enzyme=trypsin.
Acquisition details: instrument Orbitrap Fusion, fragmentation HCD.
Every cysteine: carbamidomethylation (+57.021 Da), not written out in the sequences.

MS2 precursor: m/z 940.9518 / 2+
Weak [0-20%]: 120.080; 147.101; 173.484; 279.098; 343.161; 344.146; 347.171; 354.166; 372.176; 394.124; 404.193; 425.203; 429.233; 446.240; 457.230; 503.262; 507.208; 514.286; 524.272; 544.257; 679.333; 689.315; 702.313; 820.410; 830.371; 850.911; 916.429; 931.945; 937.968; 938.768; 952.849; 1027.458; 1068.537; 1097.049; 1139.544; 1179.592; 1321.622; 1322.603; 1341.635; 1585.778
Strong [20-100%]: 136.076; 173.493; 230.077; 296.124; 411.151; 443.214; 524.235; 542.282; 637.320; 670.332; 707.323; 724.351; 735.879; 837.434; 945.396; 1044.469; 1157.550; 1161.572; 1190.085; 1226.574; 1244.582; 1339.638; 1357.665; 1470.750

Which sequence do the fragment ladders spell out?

The precursor ion at m/z 940.9518 carries charge 2+, so its neutral mass is 1879.889 Da.

The y ions, taken from the C-terminus, build up from water plus a proton (19.018):
y2 296.124: +277.106 = a gap that may be N + Y (this step gives no order)
y3 411.151: +115.027 = D
y4 524.235: +113.084 = L/I
y5 637.320: +113.085 = L/I
y6 724.351: +87.031 = S
y7 837.434: +113.083 = L/I
y 1179.592: +342.158 = a gap, left open
From the last y ion to the whole peptide (MH+): 701.30 = a gap, left open

b series | from N-terminus | start H+ (1.007):
b 372.176: +371.169 = a gap, left open
b 443.214: +71.038 = A
b 542.282: +99.068 = V
b 702.313: +160.031 = C(+57.02)
b 830.371: +128.058 = Q
b 945.396: +115.025 = D
b 1044.469: +99.073 = V
b 1157.550: +113.081 = L/I
b 1244.582: +87.032 = S
b 1357.665: +113.083 = L/I
b 1470.750: +113.085 = L/I
b 1585.778: +115.028 = D
MH+ - H2O - last b ion: 277.11 = a gap that may be N + Y (this step gives no order)

So far the sequence reads <371.169>AVCQDVLSLLD<277.106>, with masses in place of the unread parts. Read L as L or I.

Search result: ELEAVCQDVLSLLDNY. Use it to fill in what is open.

371.169 = ELE (calculated 371.169)
277.106 = NY (calculated 277.106)
Total: 1879.887 Da calculated, 1879.889 Da from the precursor.

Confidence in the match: 99%
Fragment matches: 296.124 (y2) | 411.151 (y3) | 524.235 (y4) | 637.320 (y5) | 724.351 (y6) | 837.434 (y7) | 1179.592 (y10) | 372.176 (b3) | 443.214 (b4) | 542.282 (b5) | 702.313 (b6) | 830.371 (b7) | 945.396 (b8) | 1044.469 (b9) | 1157.550 (b10) | 1244.582 (b11) | 1357.665 (b12) | 1470.750 (b13) | 1585.778 (b14) | 279.098 (y2-NH3) | 394.124 (y3-NH3) | 507.208 (y4-NH3) | 707.323 (y6-NH3) | 820.410 (y7-NH3) | 1161.572 (y10-H2O) | 1322.603 (y11-NH3) | 354.166 (b3-H2O) | 425.203 (b4-H2O) | 524.272 (b5-H2O) | 1139.544 (b10-H2O) | 1226.574 (b11-H2O) | 514.286 (a5) | 931.945 (p-H2O 2+) | 230.077 (internal DN) | 343.161 (internal QDV) | 429.233 (internal SLLD) | 136.076 (immonium Y)